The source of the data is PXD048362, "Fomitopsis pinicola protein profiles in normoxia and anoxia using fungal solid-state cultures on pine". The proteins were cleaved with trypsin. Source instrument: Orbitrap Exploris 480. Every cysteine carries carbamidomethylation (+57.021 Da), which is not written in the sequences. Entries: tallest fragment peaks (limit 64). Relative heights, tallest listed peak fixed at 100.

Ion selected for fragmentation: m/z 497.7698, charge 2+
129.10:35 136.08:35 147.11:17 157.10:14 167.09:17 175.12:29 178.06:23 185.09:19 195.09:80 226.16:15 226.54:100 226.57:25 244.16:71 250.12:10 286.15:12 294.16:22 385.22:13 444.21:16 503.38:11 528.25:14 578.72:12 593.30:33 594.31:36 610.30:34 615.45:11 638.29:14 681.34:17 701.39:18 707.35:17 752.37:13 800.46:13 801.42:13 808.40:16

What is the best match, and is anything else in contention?
  GHVTQDIPK (firm)

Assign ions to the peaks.
y1-H2O+ at 129.10; y1+ at 147.11; a2+ at 167.09; b2+ at 195.09; y2-H2O+ at 226.16; y2+ at 244.16; b3+ at 294.16; internal VTQD at 444.21; a6+ at 610.30; b6+ at 638.29; y6+ at 701.39; y7+ at 800.46

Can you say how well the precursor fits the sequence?
We calculate m/z 497.7694, so the error is +0.7 ppm.

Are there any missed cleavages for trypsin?
No missed cleavages.

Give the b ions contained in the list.
b2, b3 and b6.